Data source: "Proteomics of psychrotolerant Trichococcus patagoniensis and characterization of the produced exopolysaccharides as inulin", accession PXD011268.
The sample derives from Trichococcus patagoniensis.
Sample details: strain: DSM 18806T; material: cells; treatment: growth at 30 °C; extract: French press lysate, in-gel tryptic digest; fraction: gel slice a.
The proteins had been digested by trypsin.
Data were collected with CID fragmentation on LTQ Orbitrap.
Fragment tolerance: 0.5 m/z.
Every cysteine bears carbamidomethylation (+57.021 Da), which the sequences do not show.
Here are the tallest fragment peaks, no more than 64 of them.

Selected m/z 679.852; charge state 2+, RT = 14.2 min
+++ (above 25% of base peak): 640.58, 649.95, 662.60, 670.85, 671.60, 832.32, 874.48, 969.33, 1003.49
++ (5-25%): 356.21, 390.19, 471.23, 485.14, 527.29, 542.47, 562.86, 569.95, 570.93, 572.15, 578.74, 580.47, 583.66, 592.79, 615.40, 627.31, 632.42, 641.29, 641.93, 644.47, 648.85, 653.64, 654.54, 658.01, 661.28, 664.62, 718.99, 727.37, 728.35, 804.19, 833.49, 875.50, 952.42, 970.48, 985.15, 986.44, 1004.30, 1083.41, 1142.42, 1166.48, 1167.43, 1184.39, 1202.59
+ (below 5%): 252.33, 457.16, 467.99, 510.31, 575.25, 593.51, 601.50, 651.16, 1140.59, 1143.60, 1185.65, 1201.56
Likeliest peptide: AQREFSLHNTR
How sure: 99%
Elemental formula: C57H91N21O18
Calculated monoisotopic mass: 1357.6851 Da
Share of listed intensity explained: 47%
From protein: Elongation factor G (fusA, A0A2T5IP98)
Neutral mass: 1357.689 Da
Annotation:
356.21  b_3
390.19  y_3
457.16  a_4
485.14  b_4
510.31  y_4-NH3
527.29  y_4
542.47  b_9(2+)
580.47  y_9(2+)
592.79  b_10(2+)
615.40  b_5-NH3
632.42  b_5
640.58  y_5
644.47  y_10(2+)
670.85  precursor-H2O(2+)
727.37  y_6
728.35  y_6 13C
832.32  b_7
833.49  b_7 13C
874.48  y_7
875.50  y_7 13C
952.42  b_8-NH3
969.33  b_8
970.48  b_8 13C
986.44  y_8-NH3
1003.49  y_8
1004.30  y_8 13C
1083.41  b_9
1166.48  b_10-H2O
1184.39  b_10